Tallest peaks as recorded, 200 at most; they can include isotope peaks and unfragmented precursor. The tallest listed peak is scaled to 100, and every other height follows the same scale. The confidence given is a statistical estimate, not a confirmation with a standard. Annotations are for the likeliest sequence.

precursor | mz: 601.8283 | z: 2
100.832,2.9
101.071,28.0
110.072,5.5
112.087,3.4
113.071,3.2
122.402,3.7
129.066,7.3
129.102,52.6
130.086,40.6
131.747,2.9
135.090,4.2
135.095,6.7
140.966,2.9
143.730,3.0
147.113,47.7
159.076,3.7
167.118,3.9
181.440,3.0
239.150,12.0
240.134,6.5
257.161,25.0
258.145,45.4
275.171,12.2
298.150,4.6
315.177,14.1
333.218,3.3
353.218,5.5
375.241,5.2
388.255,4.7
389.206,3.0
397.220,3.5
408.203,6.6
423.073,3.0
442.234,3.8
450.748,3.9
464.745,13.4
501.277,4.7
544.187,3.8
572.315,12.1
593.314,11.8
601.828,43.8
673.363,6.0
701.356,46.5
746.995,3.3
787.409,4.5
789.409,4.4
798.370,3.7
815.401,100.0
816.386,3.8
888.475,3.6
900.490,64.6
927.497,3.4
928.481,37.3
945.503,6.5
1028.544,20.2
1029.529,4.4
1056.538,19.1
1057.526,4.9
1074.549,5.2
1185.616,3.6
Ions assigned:
ion	m/z
y_1	147.113
y_2	275.171
y_3	388.255
y_7	789.409
y_8	888.475
b_2	159.076
b_3	315.177
b_5	501.277
b_6	572.315
b_7	701.356
b_8	815.401
b_8^2	408.203
b_9	928.481
b_9^2	464.745
b_10	1056.538
y_1-H2O	129.102
y_1-NH3	130.086
y_2-H2O	257.161
y_2-NH3	258.145
b_3-NH3	298.150
b_4-NH3	397.220
b_8-NH3	798.370
a_7	673.363
a_8	787.409
a_9	900.490
a_10	1028.544
precursor-NH3^2	593.314
precursor^2	601.828
immonium Q	101.071
immonium R-NH3	112.087
Putative peptide: ASRVSAENLQK
Conf.: 99%
Chemical formula: C49H87N17O18 | Explained intensity: 84% | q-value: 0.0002 | Taxon: Mus musculus

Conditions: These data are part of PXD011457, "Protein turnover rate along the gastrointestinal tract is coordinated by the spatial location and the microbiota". The biological material was derived from Mus musculus. Conditions of this sample: fraction: SAX fraction pH 11. Digestion was done with trypsin. Tandem mass spectra were obtained by HCD.